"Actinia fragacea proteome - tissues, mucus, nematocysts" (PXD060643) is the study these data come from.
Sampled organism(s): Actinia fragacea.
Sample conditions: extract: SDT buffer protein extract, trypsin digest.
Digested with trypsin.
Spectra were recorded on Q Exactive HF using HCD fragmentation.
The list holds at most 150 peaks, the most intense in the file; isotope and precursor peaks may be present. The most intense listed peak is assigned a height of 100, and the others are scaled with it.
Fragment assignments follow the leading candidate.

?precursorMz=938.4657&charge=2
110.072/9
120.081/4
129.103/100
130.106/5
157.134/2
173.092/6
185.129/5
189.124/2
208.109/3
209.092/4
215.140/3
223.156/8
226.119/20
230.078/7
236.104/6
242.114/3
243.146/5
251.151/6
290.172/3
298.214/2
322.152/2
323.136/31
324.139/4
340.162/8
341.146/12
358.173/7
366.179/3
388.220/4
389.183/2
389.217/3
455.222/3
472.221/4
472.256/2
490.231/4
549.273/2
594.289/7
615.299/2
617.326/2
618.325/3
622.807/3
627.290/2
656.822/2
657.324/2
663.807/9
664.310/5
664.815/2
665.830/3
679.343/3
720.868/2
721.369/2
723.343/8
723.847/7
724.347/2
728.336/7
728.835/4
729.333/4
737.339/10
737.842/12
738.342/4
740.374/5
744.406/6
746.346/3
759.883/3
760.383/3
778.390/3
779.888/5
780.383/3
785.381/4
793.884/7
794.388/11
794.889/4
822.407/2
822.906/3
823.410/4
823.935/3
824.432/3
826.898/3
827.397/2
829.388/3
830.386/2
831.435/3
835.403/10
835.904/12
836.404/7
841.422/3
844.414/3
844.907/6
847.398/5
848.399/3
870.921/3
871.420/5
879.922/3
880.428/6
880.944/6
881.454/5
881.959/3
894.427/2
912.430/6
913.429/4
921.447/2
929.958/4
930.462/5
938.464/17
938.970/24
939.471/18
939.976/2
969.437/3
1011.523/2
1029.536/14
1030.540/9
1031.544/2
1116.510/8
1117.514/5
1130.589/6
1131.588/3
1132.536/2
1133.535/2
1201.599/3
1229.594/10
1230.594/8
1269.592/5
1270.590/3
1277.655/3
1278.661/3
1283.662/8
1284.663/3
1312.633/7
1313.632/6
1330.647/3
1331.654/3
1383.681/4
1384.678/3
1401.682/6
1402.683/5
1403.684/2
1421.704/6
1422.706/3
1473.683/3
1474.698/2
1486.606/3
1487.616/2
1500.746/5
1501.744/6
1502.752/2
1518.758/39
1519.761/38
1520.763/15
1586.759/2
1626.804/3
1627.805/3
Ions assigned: y2+ +AV = 189.124, y3+ +T = 290.172, y7+ = 744.406, y8+ +S = 831.435, y10+ +PT = 1029.536, y11+ +T = 1130.589, y12+ +F = 1277.655, y14+ +GS = 1421.704, y15+ +P = 1518.758, y15++ = 759.883, y16++ +K = 823.935, y17++ +N = 880.944, b2+ +DN = 230.078, b3+ +K = 358.173, b4+ +P = 455.222, b7+ +GSF = 746.346, b8+ +T = 847.398, b11+ +PTS = 1132.536, b12+ +H = 1269.592, b13++ +G = 663.807, b14+ +F = 1473.683, b14++ = 737.339, b15+ +L = 1586.759, b15++ = 793.884, b16++ +T = 844.414, b17++ +A = 879.922, y10-H2O+ = 1011.523, y15-H2O+ = 1500.746, b3-H2O+ = 340.162, b3-NH3+ = 341.146, b7-H2O+ = 728.336, b8-H2O+ = 829.388, b15-NH3++ = 785.381, b16-H2O++ = 835.403, b16-NH3++ = 835.904, b17-H2O++ = 870.921, b17-NH3++ = 871.420, prec-NH3++ = 929.958, prec++ = 938.464, int PGS = 242.114, int PGSF = 389.183, int PGSFT = 490.231, int PTSHGF = 627.290, H immonium = 110.072, F immonium = 120.081, b13++ isotope = 664.310, b13++ 2nd isotope = 664.815, b7-H2O+ isotope = 729.333, b14++ isotope = 737.842, b14++ 2nd isotope = 738.342, y15++ isotope = 760.383, b15++ isotope = 794.388, b15++ 2nd isotope = 794.889, y16++ isotope = 824.432, b8-H2O+ isotope = 830.386, b16-NH3++ isotope = 836.404, b8+ isotope = 848.399, b17++ isotope = 880.428, prec-NH3++ isotope = 930.462, prec++ isotope = 938.970, prec++ 2nd isotope = 939.471, prec++ 3rd isotope = 939.976, y10+ isotope = 1030.540, y10+ 2nd isotope = 1031.544, y11+ isotope = 1131.588, b11+ isotope = 1133.535, b12+ isotope = 1270.590, y12+ isotope = 1278.661, y14+ isotope = 1422.706, b14+ isotope = 1474.698, y15-H2O+ isotope = 1501.744, y15-H2O+ 2nd isotope = 1502.752, y15+ isotope = 1519.761, y15+ 2nd isotope = 1520.763
Possible identities:
- DNKPGSFTPTSHGFLTAV (prob. 0.99)
Mods: none
Error: +0.3 ppm
Share of listed intensity explained: 52%
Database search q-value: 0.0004
From protein: Uncharacterized protein LOC116294986 (LOC116294986, A0A6P8HTI4)
Termini: one end was not made by the enzyme